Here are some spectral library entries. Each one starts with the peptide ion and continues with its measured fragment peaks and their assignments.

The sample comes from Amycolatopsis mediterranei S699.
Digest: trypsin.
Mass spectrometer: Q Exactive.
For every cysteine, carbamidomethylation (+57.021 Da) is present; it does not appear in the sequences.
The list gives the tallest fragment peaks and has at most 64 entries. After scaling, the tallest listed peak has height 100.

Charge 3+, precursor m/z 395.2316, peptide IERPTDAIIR
1. (84.045 m/z, 3) Imm-E-18
2. (84.081 m/z, 4)
3. (86.097 m/z, 100) Imm-L/I
4. (102.055 m/z, 2) Imm-E
5. (112.087 m/z, 3) Imm-R-17
6. (115.086 m/z, 1)
7. (120.081 m/z, 20)
8. (129.102 m/z, 8)
9. (130.086 m/z, 2)
10. (143.118 m/z, 1)
11. (147.113 m/z, 3)
12. (153.060 m/z, 3)
13. (157.108 m/z, 1) y1-18
14. (157.134 m/z, 3) internal AI-28
15. (171.113 m/z, 3)
16. (173.129 m/z, 2)
17. (175.119 m/z, 19) y1
18. (185.128 m/z, 2) internal AI
19. (185.164 m/z, 4)
20. (199.181 m/z, 2)
21. (201.123 m/z, 8)
22. (215.139 m/z, 6) a2
23. (219.149 m/z, 8)
24. (236.638 m/z, 2)
25. (243.134 m/z, 2) b2
26. (247.143 m/z, 4)
27. (269.124 m/z, 7)
28. (271.176 m/z, 5) y2-17
29. (285.204 m/z, 2)
30. (286.150 m/z, 6) internal ER
31. (288.202 m/z, 16) y2
32. (342.718 m/z, 9)
33. (356.682 m/z, 2) b6^2
34. (360.197 m/z, 3)
35. (393.230 m/z, 3) y7^2
36. (399.234 m/z, 2) b3
37. (401.286 m/z, 10) y3
38. (431.236 m/z, 6)
39. (439.288 m/z, 3)
40. (462.269 m/z, 2) y8-18^2
41. (462.765 m/z, 3) y8-17^2
42. (470.235 m/z, 4) internal RPTD
43. (471.278 m/z, 28) y8^2
44. (472.265 m/z, 7)
45. (472.333 m/z, 15)
46. (473.330 m/z, 3)
47. (526.796 m/z, 13) y9-18^2
48. (535.800 m/z, 63) y9^2
49. (544.319 m/z, 12)
50. (577.275 m/z, 3)
51. (581.264 m/z, 1)
52. (587.350 m/z, 5) y5
53. (599.276 m/z, 10)
54. (670.307 m/z, 2)
55. (676.356 m/z, 8)
56. (688.392 m/z, 2) y6
57. (690.394 m/z, 1)
58. (712.361 m/z, 11) b6
59. (755.396 m/z, 1)
60. (767.430 m/z, 1) y7-18
61. (783.400 m/z, 8) b7
62. (785.451 m/z, 16) y7
63. (868.477 m/z, 1)
64. (896.475 m/z, 2) b8
Estimated confidence: very high

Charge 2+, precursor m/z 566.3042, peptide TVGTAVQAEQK
1. (84.045 m/z, 3) Imm-E-18
2. (84.081 m/z, 2) Imm-K-17
3. (86.097 m/z, 5)
4. (101.071 m/z, 9) Imm-Q
5. (102.055 m/z, 1) Imm-E
6. (128.107 m/z, 4)
7. (129.102 m/z, 9) y1-18
8. (131.081 m/z, 3) internal GT-28
9. (143.118 m/z, 4)
10. (144.080 m/z, 17)
11. (147.112 m/z, 4) y1
12. (159.076 m/z, 4) internal GT
13. (170.060 m/z, 1)
14. (171.091 m/z, 5)
15. (173.128 m/z, 100) a2
16. (175.118 m/z, 5)
17. (182.059 m/z, 2)
18. (201.123 m/z, 28) b2
19. (208.716 m/z, 4)
20. (210.025 m/z, 1)
21. (212.102 m/z, 2)
22. (257.158 m/z, 2) y2-18
23. (258.143 m/z, 13) b3
24. (275.171 m/z, 4) y2
25. (286.140 m/z, 2)
26. (301.184 m/z, 1)
27. (315.202 m/z, 2)
28. (386.205 m/z, 2) y3-18
29. (404.211 m/z, 2) y3
30. (412.218 m/z, 2) b5-18
31. (457.739 m/z, 4)
32. (458.235 m/z, 1)
33. (475.252 m/z, 5) y4
34. (476.252 m/z, 7)
35. (586.288 m/z, 5)
36. (587.282 m/z, 2)
37. (603.307 m/z, 5) y5
38. (702.371 m/z, 5) y6
39. (703.385 m/z, 9)
40. (773.412 m/z, 4) y7
41. (774.422 m/z, 9)
42. (774.561 m/z, 1)
43. (775.412 m/z, 2)
44. (792.870 m/z, 1)
45. (847.374 m/z, 5)
46. (875.458 m/z, 4)
47. (876.448 m/z, 1)
48. (914.469 m/z, 7)
49. (915.458 m/z, 2)
50. (931.480 m/z, 13) y9
51. (932.485 m/z, 43)
52. (934.435 m/z, 6)
Estimated confidence: very high

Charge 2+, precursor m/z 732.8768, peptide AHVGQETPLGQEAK
1. (110.071 m/z, 6) Imm-H
2. (129.102 m/z, 6) y1-18
3. (130.086 m/z, 4) y1-17
4. (136.087 m/z, 4)
5. (147.113 m/z, 6) y1
6. (166.061 m/z, 7)
7. (181.108 m/z, 14) a2
8. (186.087 m/z, 2) internal GQ
9. (192.076 m/z, 18)
10. (208.234 m/z, 1)
11. (208.258 m/z, 2)
12. (209.103 m/z, 100) b2
13. (209.140 m/z, 3) internal HV-28
14. (218.150 m/z, 9) y2
15. (237.135 m/z, 3) internal HV
16. (290.161 m/z, 3) b3-18
17. (308.171 m/z, 37) b3
18. (322.151 m/z, 4)
19. (329.181 m/z, 3) y3-18
20. (333.191 m/z, 2)
21. (347.191 m/z, 3) y3
22. (365.194 m/z, 4) b4
23. (382.221 m/z, 2)
24. (396.223 m/z, 3) internal PLGQ
25. (473.271 m/z, 1)
26. (493.252 m/z, 4) b5
27. (525.265 m/z, 3) internal PLGQE
28. (532.273 m/z, 9) y5
29. (596.301 m/z, 2) internal PLGQEA
30. (622.292 m/z, 5) b6
31. (680.329 m/z, 2)
32. (697.857 m/z, 14)
33. (705.333 m/z, 4) b7-18
34. (706.333 m/z, 4)
35. (715.852 m/z, 4)
36. (723.344 m/z, 5) b7
37. (724.360 m/z, 11) prec-17^2
38. (742.408 m/z, 17) y7
39. (743.411 m/z, 21)
40. (843.452 m/z, 5) y8
41. (844.462 m/z, 8)
42. (913.990 m/z, 2)
43. (933.472 m/z, 2) b9
44. (934.482 m/z, 3)
45. (955.490 m/z, 2)
46. (972.497 m/z, 4) y9
47. (973.503 m/z, 8)
48. (991.496 m/z, 2)
49. (1083.539 m/z, 2) y10-17
50. (1084.555 m/z, 3)
51. (1101.562 m/z, 4)
52. (1119.571 m/z, 3)
53. (1140.554 m/z, 3) y11-17
54. (1157.582 m/z, 11) y11
55. (1158.581 m/z, 41)
56. (1239.632 m/z, 3) y12-17
57. (1248.608 m/z, 3)
58. (1256.649 m/z, 6) y12
59. (1257.651 m/z, 37)
60. (1319.635 m/z, 2)
Estimated confidence: very high

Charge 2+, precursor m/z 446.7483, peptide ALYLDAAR
1. (70.066 m/z, 11)
2. (72.081 m/z, 13)
3. (74.061 m/z, 1)
4. (84.045 m/z, 3)
5. (84.081 m/z, 3)
6. (86.097 m/z, 92) Imm-L/I
7. (101.071 m/z, 3)
8. (102.055 m/z, 1)
9. (110.072 m/z, 4)
10. (112.088 m/z, 1) Imm-R-17
11. (115.087 m/z, 4) internal AA-28
12. (120.081 m/z, 6)
13. (123.080 m/z, 1)
14. (129.102 m/z, 5)
15. (130.087 m/z, 2)
16. (135.627 m/z, 1)
17. (136.076 m/z, 95) Imm-Y
18. (143.082 m/z, 2) internal AA
19. (147.113 m/z, 2)
20. (156.576 m/z, 1)
21. (157.133 m/z, 100) a2
22. (158.092 m/z, 4) y1-17
23. (167.052 m/z, 5)
24. (173.129 m/z, 1)
25. (175.118 m/z, 21) y1
26. (178.054 m/z, 5)
27. (185.128 m/z, 34) b2
28. (187.072 m/z, 2) internal DA
29. (201.124 m/z, 1)
30. (229.128 m/z, 4) y2-17
31. (246.155 m/z, 4) y2
32. (249.159 m/z, 30) internal LY-28
33. (258.108 m/z, 3) internal DAA
34. (276.167 m/z, 1)
35. (277.154 m/z, 7) internal LY
36. (300.163 m/z, 3) y3-17
37. (303.171 m/z, 6)
38. (317.192 m/z, 40) y3
39. (344.098 m/z, 15)
40. (348.193 m/z, 6) b3
41. (361.024 m/z, 2)
42. (390.206 m/z, 1)
43. (392.177 m/z, 3)
44. (415.193 m/z, 4) y4-17
45. (417.242 m/z, 1)
46. (426.654 m/z, 1)
47. (432.219 m/z, 57) y4
48. (456.739 m/z, 2)
49. (485.282 m/z, 2)
50. (507.260 m/z, 1)
51. (528.275 m/z, 1) y5-17
52. (534.253 m/z, 1)
53. (541.698 m/z, 1)
54. (545.303 m/z, 56) y5
55. (547.302 m/z, 1)
56. (564.311 m/z, 2)
57. (637.303 m/z, 3)
58. (691.338 m/z, 1) y6-17
59. (708.366 m/z, 73) y6
60. (709.238 m/z, 1)
Estimated confidence: very high

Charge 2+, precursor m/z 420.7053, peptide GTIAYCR
1. (60.056 m/z, 2)
2. (69.070 m/z, 2)
3. (70.066 m/z, 7)
4. (72.081 m/z, 16)
5. (74.060 m/z, 4) Imm-T
6. (84.045 m/z, 2)
7. (84.081 m/z, 2)
8. (86.060 m/z, 5)
9. (86.097 m/z, 100) Imm-L/I
10. (102.055 m/z, 2)
11. (110.072 m/z, 9)
12. (113.071 m/z, 7)
13. (120.081 m/z, 2)
14. (129.102 m/z, 2)
15. (131.081 m/z, 12) a2
16. (133.043 m/z, 2) Imm-C(cam)
17. (136.076 m/z, 3) Imm-Y
18. (141.065 m/z, 4) b2-18
19. (154.086 m/z, 3)
20. (157.133 m/z, 6) internal IA-28
21. (158.092 m/z, 3) y1-17
22. (159.076 m/z, 8) b2
23. (159.113 m/z, 2)
24. (175.119 m/z, 15) y1
25. (185.128 m/z, 3) internal IA
26. (185.165 m/z, 3)
27. (187.107 m/z, 3)
28. (187.144 m/z, 4) internal TI-28
29. (197.128 m/z, 4) internal TI-18
30. (208.068 m/z, 4)
31. (209.141 m/z, 3)
32. (210.025 m/z, 15)
33. (215.139 m/z, 5) internal TI
34. (226.155 m/z, 6)
35. (232.140 m/z, 2)
36. (237.135 m/z, 2)
37. (242.660 m/z, 2)
38. (254.149 m/z, 14) b3-18
39. (272.159 m/z, 3) b3
40. (282.181 m/z, 6)
41. (288.192 m/z, 2)
42. (300.191 m/z, 2)
43. (300.659 m/z, 4)
44. (318.122 m/z, 7) y2-17
45. (324.100 m/z, 2) internal YC
46. (335.148 m/z, 5) y2
47. (357.201 m/z, 3)
48. (412.715 m/z, 5)
49. (413.249 m/z, 6)
50. (443.236 m/z, 13)
51. (460.249 m/z, 2)
52. (481.184 m/z, 2) y3-17
53. (498.213 m/z, 29) y3
54. (542.305 m/z, 8)
55. (569.249 m/z, 57) y4
56. (569.334 m/z, 3)
57. (600.307 m/z, 4)
58. (603.344 m/z, 2)
59. (604.347 m/z, 3)
60. (655.388 m/z, 3)
61. (682.335 m/z, 12) y5
62. (686.414 m/z, 2)
63. (703.418 m/z, 2)
64. (742.415 m/z, 3)
Estimated confidence: very high